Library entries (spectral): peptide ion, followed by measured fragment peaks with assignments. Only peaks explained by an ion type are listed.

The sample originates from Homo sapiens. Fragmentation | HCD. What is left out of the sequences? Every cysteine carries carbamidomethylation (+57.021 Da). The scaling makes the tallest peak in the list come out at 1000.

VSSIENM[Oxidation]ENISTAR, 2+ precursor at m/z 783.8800
159.113 [62] a2
169.098 [51] b2-H2O
173.129 [99] int. SI-CO
175.119 [256] y1
187.109 [99] b2
201.125 [82] int. SI
246.157 [86] y2
256.130 [726] b3-H2O
274.141 [88] b3
288.155 [79] int. SSI
330.169 [69] int. SIE
347.203 [132] y3
369.214 [101] b4-H2O
417.200 [80] int. SSIE
434.238 [922] y4
498.259 [64] b5-H2O
547.320 [275] y5
647.309 [104] y11^2
661.364 [433] y6
774.868 [77] prec-H2O^2
790.414 [459] y7
937.445 [299] y8
1034.459 [82] y9-NH3
1051.492 [796] y9
1116.529 [495] y10-CH4SO
1162.519 [103] y10-H2O
1163.509 [122] y10-NH3
1180.535 [1000] y10
1380.635 [72] y12
Reliability: 99%